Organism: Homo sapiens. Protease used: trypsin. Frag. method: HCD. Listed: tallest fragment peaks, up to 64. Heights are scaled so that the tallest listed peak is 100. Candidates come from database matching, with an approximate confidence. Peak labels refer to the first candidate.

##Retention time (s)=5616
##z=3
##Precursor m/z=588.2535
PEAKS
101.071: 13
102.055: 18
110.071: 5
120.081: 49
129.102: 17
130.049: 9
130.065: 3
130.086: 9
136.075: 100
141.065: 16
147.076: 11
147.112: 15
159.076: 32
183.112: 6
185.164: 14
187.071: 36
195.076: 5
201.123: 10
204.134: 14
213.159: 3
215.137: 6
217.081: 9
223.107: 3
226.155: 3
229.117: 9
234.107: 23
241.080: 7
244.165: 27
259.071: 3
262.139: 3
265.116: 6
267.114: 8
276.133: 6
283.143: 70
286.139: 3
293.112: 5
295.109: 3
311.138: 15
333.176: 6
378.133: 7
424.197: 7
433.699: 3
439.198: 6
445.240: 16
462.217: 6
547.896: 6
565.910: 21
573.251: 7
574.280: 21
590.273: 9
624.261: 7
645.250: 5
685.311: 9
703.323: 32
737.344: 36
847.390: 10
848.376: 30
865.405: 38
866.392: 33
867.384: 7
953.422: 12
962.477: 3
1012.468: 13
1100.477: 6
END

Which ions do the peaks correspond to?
{"y1": 147.112, "y2": 244.165, "y4": 445.240, "y5": 574.280, "y6": 703.323, "y7": 866.392, "y7++": 433.699, "y8": 953.422, "y9": 1100.477, "y10++": 624.261, "b2": 187.071, "b3": 286.139, "y1-H2O": 129.102, "y1-NH3": 130.086, "y2-H2O": 226.155, "y6-H2O": 685.311, "y7-H2O": 848.376, "b6-H2O": 645.250, "a2": 159.076, "int. VT-H2O": 183.112, "int. VT": 201.123, "int. ES": 217.081, "int. EV": 229.117, "int. YE-CO": 265.116, "int. M(ox)F-CO": 267.114, "int. YE": 293.112, "int. M(ox)F": 295.109, "int. TEM(ox)": 378.133, "Imm-E": 102.055, "Imm-F": 120.081, "Imm-Y": 136.075}

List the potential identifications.
GEVTEM(ox)FSYEESNPK
How sure: 0.99

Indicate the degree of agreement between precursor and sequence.
The calculated value is m/z 588.2541, and the resulting error is -0.9 ppm.